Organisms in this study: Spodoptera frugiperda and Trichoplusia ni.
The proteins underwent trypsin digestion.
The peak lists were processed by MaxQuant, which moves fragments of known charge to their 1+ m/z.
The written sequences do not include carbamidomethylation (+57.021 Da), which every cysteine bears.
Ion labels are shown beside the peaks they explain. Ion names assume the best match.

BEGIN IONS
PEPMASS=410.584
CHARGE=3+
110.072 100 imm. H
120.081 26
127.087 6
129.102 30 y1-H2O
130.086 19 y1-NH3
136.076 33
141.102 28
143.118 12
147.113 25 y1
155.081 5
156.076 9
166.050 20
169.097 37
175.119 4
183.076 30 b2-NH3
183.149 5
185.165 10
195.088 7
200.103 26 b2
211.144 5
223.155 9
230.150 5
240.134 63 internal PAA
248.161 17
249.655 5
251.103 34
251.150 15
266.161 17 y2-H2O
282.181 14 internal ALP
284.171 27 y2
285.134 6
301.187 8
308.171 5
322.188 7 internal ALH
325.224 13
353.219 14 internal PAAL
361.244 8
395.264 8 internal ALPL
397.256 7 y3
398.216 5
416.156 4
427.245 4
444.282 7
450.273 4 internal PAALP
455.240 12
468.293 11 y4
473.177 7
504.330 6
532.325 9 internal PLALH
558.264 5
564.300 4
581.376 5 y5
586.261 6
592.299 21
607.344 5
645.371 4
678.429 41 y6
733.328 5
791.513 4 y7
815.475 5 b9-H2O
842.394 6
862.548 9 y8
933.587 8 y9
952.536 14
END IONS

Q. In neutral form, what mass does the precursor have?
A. A neutral mass of 1228.730 Da follows from (m/z − 1.00728) × 3.

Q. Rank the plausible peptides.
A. AQPAALPLALHK, 99%

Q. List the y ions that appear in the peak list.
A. y1, y2, y3, y4, y5, y6, y7, y8 and y9.

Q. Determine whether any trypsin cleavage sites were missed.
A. There are none.

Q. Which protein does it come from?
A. Phosphatidylinositol 4-phosphate 3-kinase C2 domain-containing subunit alpha isoform X1 (LOC118263246, A0A9R0EFQ0, Spodoptera frugiperda), residues 1228 to 1239; it is shared, with other genes numbering 1.

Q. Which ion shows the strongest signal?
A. Peak m/z 110.072 -> imm. H: the immonium ion of histidine.